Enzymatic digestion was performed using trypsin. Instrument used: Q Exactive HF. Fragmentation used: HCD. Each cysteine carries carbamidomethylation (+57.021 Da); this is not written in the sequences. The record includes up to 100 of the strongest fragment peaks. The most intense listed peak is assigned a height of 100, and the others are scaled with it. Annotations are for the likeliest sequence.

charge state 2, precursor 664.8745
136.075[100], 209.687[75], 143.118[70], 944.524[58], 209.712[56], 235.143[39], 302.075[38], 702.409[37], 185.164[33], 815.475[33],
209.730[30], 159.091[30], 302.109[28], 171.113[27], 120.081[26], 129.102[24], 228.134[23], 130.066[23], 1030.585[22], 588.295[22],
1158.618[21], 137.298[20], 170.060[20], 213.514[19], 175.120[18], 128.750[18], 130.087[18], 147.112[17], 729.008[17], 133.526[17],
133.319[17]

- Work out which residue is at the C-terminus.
  K, that is, lysine.

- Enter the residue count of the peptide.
  Length: 13 residues.

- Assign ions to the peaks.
  147.112	y1
702.409	y6
815.475	y7
1030.585	y9
1158.618	y11
171.113	b2
228.134	b3
129.102	y1-H2O
130.087	y1-NH3
143.118	a2

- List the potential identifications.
  #1 GIGASQIEEALIK (confidence 99%)

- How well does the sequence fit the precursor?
  The calculated m/z comes out at 664.8746, for an error of -0.2 ppm.

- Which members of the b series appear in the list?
  b2 and b3.

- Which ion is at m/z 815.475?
  Ion y7 is the peak at m/z 815.475: the last 7 residues (IEEALIK), charge 1+.

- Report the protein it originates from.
  Dipeptidase PepV (BSQ49_08040, A0A3Q8CKJ9, Liquorilactobacillus hordei), residues 352 to 364.